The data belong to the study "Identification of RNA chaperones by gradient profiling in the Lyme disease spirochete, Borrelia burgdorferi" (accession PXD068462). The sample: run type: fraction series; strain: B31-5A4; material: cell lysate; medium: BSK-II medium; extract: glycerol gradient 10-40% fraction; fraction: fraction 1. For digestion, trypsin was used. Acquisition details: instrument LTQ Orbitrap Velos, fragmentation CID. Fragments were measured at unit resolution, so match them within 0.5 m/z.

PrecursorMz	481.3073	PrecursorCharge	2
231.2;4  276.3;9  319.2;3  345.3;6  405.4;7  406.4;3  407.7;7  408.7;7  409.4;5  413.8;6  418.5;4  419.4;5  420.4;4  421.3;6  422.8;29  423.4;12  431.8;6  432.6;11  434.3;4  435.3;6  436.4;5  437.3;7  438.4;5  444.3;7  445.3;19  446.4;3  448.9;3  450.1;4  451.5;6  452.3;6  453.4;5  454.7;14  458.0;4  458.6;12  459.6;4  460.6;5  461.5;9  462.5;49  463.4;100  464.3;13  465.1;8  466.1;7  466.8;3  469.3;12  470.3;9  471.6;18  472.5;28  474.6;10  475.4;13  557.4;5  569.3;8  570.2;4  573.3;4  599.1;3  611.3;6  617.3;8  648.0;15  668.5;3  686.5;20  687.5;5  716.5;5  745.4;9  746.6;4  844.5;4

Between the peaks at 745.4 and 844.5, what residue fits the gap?
The observed gap, 99.1, agrees with the residue mass of valine (V), 99.1.

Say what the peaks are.
m/z 345.3: y3 +KVV
m/z 458.6: y4 +I
m/z 557.4: y5 +V
m/z 686.5: y6 +E
m/z 276.3: b2 +FK
m/z 405.4: b3 +E
m/z 745.4: b6 +VIK
m/z 844.5: b7 +V
m/z 668.5: y6-H2O
m/z 472.5: p-H2O^2+
m/z 459.6: y4 isotope
m/z 687.5: y6 isotope
m/z 746.6: b6 isotope

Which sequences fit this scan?
FKEVIKVV, firm

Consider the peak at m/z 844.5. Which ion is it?
For m/z 844.5, the assignment is b7: the first 7 residues (FKEVIKV), charge 1+.